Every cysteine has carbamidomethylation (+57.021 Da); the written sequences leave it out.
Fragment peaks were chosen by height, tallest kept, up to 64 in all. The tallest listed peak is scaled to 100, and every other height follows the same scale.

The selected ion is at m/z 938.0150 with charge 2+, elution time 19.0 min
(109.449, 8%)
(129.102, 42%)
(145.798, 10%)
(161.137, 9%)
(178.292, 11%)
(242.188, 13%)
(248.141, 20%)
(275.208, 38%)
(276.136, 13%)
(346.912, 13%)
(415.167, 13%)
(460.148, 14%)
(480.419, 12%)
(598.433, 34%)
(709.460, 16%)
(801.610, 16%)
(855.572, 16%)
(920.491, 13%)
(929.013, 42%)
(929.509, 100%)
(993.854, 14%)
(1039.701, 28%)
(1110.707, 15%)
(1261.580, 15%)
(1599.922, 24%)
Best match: QFSSADEAALKEPIIKK
Estimated probability: 90%
Next best: none in contention
Modifications: none | Formula: C84H139N21O27 | Monoisotopic mass: 1874.0149 Da | Error: +0.3 ppm | Share of listed intensity explained: 73% | Source protein: Methylcrotonoyl-CoA carboxylase beta chain, mitochondrial (MCCC2, Q9HCC0) | Position in protein: 496-512 | Species: Homo sapiens
Fragment ions:
(109.449, 8%) "?"
(129.102, 42%) "y1-H2O"
(145.798, 10%) "?"
(161.137, 9%) "?"
(178.292, 11%) "?"
(242.188, 13%) "internal LK"
(248.141, 20%) "a2"
(275.208, 38%) "y2"
(276.136, 13%) "b2"
(346.912, 13%) "?"
(415.167, 13%) "?"
(460.148, 14%) "?"
(480.419, 12%) "?"
(598.433, 34%) "y5"
(709.460, 16%) "y6-H2O"
(801.610, 16%) "?"
(855.572, 16%) "y7"
(920.491, 13%) "?"
(929.013, 42%) "precursor-H2O++"
(929.509, 100%) "precursor-NH3++"
(993.854, 14%) "?"
(1039.701, 28%) "y9"
(1110.707, 15%) "y10"
(1261.580, 15%) "?"
(1599.922, 24%) "y15"

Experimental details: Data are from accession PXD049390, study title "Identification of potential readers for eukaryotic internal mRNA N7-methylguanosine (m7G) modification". Sample origin: Homo sapiens. Experimental condition: strain: HepG2; material: cell lysate; extract: biotinylated RNA probe streptavidin pull-down; fraction: gel band 05. The digest was prepared with trypsin. Measured on Orbitrap Fusion Lumos.